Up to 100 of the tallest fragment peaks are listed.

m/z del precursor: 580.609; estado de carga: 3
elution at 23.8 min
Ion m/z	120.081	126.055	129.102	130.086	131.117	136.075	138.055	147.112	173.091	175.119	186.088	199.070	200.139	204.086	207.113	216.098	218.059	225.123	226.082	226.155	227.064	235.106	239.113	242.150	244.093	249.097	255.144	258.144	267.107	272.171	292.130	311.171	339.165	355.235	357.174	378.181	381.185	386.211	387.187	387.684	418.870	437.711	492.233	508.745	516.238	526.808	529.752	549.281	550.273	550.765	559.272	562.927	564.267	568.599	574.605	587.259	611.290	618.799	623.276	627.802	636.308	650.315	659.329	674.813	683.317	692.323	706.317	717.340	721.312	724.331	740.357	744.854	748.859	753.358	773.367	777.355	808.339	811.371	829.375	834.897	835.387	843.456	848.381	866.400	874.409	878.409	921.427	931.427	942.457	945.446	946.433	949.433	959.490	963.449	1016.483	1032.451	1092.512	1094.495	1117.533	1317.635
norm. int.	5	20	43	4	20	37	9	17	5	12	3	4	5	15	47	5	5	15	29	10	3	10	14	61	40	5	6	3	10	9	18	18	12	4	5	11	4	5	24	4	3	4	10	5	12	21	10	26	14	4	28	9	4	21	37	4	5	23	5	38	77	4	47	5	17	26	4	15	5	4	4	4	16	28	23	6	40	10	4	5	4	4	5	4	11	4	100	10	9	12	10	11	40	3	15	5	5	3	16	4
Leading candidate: AYGMPKETEEEKAEK (confidence 99%)
Modifications: none | Formula: C74H118N18O28S | Backbone bonds with an ion: 8 of 14 | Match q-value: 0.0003
Fragment assignments: 129.102: y1-H2O, 130.086: y1-NH3, 136.075: imm(Y), 147.112: y1, 207.113: a2, 235.106: b2, 258.144: y2-H2O, 292.130: b3, 387.187: EEK internal, 574.605: prec-H2O+++, 650.315: y11-H2O++, 659.329: y11++, 724.331: b13-NH3++, 744.854: y13-NH3++, 753.358: y13++, 777.355: b7, 834.897: y14++, 878.409: b8, 945.446: y8-H2O, 946.433: y8-NH3, 963.449: y8, 1092.512: y9, 1317.635: y11

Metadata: Proteolysis was carried out with trypsin.